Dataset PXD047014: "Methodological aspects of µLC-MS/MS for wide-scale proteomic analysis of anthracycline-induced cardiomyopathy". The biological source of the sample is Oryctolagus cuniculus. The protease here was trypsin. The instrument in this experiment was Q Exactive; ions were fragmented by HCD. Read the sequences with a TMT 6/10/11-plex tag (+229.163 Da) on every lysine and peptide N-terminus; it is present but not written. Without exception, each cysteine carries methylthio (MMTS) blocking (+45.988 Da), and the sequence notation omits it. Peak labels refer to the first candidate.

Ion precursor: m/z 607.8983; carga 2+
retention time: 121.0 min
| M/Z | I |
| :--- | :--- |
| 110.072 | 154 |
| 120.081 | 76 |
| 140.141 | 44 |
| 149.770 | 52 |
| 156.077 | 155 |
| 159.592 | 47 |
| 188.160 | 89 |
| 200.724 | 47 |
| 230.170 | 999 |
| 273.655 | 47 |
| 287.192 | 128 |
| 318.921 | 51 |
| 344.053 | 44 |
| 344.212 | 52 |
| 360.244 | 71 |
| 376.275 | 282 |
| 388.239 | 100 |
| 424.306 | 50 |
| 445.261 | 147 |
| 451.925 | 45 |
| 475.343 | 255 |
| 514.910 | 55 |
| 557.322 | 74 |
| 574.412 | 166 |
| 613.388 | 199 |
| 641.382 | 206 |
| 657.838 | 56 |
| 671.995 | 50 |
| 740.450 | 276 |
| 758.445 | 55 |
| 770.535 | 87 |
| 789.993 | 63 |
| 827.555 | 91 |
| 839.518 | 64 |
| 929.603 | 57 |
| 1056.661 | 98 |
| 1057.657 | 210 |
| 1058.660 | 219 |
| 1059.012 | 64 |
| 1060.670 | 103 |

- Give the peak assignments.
  376.28 y(1) +K | 475.34 y(2) +V | 574.41 y(3) +V | 770.54 y(5) +PV | 827.56 y(6) +G | 287.19 b(1) +G | 388.24 b(2) +T | 445.26 b(3) +G | 641.38 b(5) +PV | 740.45 b(6) +V | 839.52 b(7) +V | 360.24 a(2) | 613.39 a(5) | 230.17 tag ion

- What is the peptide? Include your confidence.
  GTGPVVVK
Confidence: secure
Other possibilities: none

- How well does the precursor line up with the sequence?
  The computed m/z is 607.8973; the error is therefore +1.7 ppm.

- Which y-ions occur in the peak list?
  y1, y2, y3, y5 and y6.

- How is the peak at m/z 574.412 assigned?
  m/z 574.412 is due to y(3), that is, the last 3 residues (VVK), charge 1+.